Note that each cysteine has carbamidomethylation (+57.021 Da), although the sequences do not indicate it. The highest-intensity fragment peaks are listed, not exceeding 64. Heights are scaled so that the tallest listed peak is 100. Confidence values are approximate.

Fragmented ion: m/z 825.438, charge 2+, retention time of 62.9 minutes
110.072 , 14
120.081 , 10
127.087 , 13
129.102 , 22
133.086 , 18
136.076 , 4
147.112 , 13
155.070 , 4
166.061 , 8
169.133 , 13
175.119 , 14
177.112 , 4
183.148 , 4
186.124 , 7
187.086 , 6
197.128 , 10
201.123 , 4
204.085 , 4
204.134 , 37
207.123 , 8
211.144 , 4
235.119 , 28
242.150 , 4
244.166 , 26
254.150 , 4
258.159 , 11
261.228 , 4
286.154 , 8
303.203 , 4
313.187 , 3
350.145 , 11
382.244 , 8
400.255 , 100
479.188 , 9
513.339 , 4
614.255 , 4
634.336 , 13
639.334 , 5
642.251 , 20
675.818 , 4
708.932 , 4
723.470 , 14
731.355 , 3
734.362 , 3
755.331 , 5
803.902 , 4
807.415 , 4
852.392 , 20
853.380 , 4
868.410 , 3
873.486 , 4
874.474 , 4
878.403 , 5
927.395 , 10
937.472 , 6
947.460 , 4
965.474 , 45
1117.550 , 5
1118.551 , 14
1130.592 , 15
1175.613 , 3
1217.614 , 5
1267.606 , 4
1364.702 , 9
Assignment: VWPHDEYPLIPVGK
Confidence: firm, 99%
Modifications: none
Formula: C80H116N18O20
Theoretical neutral mass: 1648.8613 Da
Share of listed intensity explained: 49%
Bonds covered: 9 of 13
Measured neutral mass: 1648.861 Da
Residues whose order the peaks leave open: V1-W2, D5-Y7, P8-L9
Peaks accounted for:
110.072 , 14 "immonium H"
120.081 , 10 "none"
127.087 , 13 "none"
129.102 , 22 "y1-18"
133.086 , 18 "none"
136.076 , 4 "immonium Y"
147.112 , 13 "y1"
155.070 , 4 "none"
166.061 , 8 "none"
169.133 , 13 "none"
175.119 , 14 "none"
177.112 , 4 "none"
183.148 , 4 "none"
186.124 , 7 "y2-18"
187.086 , 6 "none"
197.128 , 10 "none"
201.123 , 4 "none"
204.085 , 4 "none"
204.134 , 37 "y2"
207.123 , 8 "none"
211.144 , 4 "none"
235.119 , 28 "none"
242.150 , 4 "none"
244.166 , 26 "none"
254.150 , 4 "int(PVG)"
258.159 , 11 "a2"
261.228 , 4 "none"
286.154 , 8 "b2"
303.203 , 4 "y3"
313.187 , 3 "none"
350.145 , 11 "int(PHD)"
382.244 , 8 "y4-18"
400.255 , 100 "y4"
479.188 , 9 "int(PHDE)"
513.339 , 4 "y5"
614.255 , 4 "none"
634.336 , 13 "y11^2"
639.334 , 5 "none"
642.251 , 20 "int(PHDEY)"
675.818 , 4 "none"
708.932 , 4 "none"
723.470 , 14 "y7"
731.355 , 3 "none"
734.362 , 3 "none"
755.331 , 5 "none"
803.902 , 4 "none"
807.415 , 4 "none"
852.392 , 20 "none"
853.380 , 4 "none"
868.410 , 3 "none"
873.486 , 4 "none"
874.474 , 4 "none"
878.403 , 5 "none"
927.395 , 10 "b7"
937.472 , 6 "none"
947.460 , 4 "none"
965.474 , 45 "none"
1117.550 , 5 "none"
1118.551 , 14 "none"
1130.592 , 15 "y10"
1175.613 , 3 "none"
1217.614 , 5 "none"
1267.606 , 4 "none"
1364.702 , 9 "y12"

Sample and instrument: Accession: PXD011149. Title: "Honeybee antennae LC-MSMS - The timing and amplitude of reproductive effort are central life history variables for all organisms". Species of origin: Apis mellifera. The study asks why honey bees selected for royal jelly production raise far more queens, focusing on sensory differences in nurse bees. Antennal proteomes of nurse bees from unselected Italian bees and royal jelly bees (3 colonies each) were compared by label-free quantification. Peptides were produced with trypsin as the protease. MS used: Q Exactive.